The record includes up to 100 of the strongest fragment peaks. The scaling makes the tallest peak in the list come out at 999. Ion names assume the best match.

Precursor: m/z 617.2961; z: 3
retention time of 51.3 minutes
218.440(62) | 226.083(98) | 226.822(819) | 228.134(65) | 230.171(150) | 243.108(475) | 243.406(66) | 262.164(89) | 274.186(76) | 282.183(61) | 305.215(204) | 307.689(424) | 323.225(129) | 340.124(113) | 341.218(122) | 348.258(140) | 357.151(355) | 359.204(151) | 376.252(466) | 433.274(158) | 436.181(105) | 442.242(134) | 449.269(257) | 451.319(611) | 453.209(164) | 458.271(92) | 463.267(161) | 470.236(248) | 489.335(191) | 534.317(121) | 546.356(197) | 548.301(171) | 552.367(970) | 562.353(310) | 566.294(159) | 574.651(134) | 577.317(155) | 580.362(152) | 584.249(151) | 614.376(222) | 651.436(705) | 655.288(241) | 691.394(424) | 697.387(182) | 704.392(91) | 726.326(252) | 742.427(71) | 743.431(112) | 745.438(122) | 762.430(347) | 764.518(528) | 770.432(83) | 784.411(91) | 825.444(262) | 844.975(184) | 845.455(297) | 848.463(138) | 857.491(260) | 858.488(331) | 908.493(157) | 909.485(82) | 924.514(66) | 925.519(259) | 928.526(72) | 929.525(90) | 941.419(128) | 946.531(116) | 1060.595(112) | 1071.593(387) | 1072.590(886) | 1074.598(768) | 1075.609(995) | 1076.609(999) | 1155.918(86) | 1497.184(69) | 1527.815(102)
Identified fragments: 453.209 is y3 | 584.249 is y4 | 655.288 is y5 | 726.326 is y6 | 941.419 is y8 | 449.269 is b2 | 562.353 is b3 | 691.394 is b4 | 762.430 is b5 | 436.181 is y3-NH3 | 305.215 is intact tag
Top candidate: [TMTpro]-GSIEAM[Oxidation]TNAAMYDR, high, 90%
Modified residues: a TMTpro tag on the N-terminus and oxidation on M6; Elemental formula: C70[13C]7H125N19[15N]2O27S2; Monoisotopic mass: 1848.8671 Da; Precursor mass error: -0.3 ppm; Matched intensity: 14%; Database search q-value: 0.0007; Protein match: diguanylate cyclase (Bd0742, Q6MPU8); Position in protein: 143-156; Protein's organism: Bdellovibrio bacteriovorus

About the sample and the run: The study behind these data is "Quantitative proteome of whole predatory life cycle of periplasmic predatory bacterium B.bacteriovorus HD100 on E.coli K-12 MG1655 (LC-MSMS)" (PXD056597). Material from Bdellovibrio bacteriovorus HD100 was analysed. The sample: strain: HD100 and K-12 MG1655; material: cell pellet; genotype: wild type; medium: Ca/HEPES buffer. Digestion of the proteins employed trypsin. The instrument in this experiment was Orbitrap Fusion Lumos.